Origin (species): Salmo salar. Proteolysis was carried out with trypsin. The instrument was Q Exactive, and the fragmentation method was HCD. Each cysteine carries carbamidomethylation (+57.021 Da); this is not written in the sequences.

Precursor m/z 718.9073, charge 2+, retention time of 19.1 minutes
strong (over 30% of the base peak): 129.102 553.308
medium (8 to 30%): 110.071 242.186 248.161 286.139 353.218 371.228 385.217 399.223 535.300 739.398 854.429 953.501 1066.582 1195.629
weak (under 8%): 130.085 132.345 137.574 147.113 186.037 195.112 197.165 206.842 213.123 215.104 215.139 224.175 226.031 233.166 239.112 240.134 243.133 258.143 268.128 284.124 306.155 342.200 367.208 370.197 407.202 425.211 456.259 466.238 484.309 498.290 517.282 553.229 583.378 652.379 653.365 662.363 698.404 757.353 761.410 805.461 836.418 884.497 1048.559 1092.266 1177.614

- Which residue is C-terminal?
  The residue is lysine (K).

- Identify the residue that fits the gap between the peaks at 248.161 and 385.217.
  The spacing of 137.056 matches histidine (H), whose residue mass is 137.059.

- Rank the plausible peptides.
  {"IKELVDSVPAHTK": "near certain, 99%"}

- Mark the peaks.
  110.07 Imm-H
129.10 y1-H2O
130.09 y1-NH3
147.11 y1
215.10 internal VD
215.14 internal EL-CO
224.18 b2-H2O
239.11 internal HT
240.13 internal KE-H2O
242.19 b2
243.13 internal EL
248.16 y2
258.14 internal KE
306.16 internal PAH
342.20 internal ELV
353.22 b3-H2O
367.21 y3-H2O
371.23 b3
385.22 y3
407.20 internal PAHT
456.26 y4
484.31 b4
535.30 y5-H2O
553.31 y5
583.38 b5
652.38 y6
653.37 y12-H2O(2+)
662.36 y12(2+)
698.40 b6
739.40 y7
836.42 y8-H2O
854.43 y8
884.50 b8
953.50 y9
1048.56 y10-H2O
1066.58 y10
1177.61 y11-H2O
1195.63 y11

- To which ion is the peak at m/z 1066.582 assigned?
  What appears at m/z 1066.582 is y10, namely the last 10 residues (LVDSVPAHTK), charge 1+.

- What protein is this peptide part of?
  Plasma protease C1 inhibitor isoform X1 (LOC106609962, A0ABM3F5N5), residues 387 to 399.